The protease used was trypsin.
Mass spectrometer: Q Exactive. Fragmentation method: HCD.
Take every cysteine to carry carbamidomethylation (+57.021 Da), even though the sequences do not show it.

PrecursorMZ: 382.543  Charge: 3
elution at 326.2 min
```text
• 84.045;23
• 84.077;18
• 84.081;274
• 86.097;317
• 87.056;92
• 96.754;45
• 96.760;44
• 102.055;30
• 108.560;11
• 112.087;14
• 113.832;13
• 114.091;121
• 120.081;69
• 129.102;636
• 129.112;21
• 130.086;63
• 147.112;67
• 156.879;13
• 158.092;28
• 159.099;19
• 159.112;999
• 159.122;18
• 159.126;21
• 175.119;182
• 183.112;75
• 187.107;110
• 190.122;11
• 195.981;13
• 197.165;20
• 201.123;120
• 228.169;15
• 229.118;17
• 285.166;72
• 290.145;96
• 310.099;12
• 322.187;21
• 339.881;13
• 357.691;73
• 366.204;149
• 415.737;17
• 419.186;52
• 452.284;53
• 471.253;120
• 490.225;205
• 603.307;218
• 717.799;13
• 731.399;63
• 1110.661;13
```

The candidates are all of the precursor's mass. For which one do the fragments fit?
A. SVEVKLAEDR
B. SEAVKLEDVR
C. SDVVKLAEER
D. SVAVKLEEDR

Answer: A
b and y ion matches: 9 for A, 1 for B, 1 for C and 4 for D.

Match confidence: 99%
Assigned peaks: 84.045: imm(E-H2O); 84.081: imm(K-NH3); 86.097: imm(L/I); 102.055: imm(E); 112.087: imm(R-NH3); 129.112: imm(R); 158.092: y1-NH3; 159.112: a2; 175.119: y1; 187.107: b2; 201.123: int. VE-CO; 228.169: int. VK; 229.118: int. VE; 290.145: y2; 357.691: y6-NH3^2; 366.204: y6^2; 415.737: y7^2; 419.186: y3; 471.253: y8-H2O^2; 490.225: y4; 603.307: y5; 731.399: y6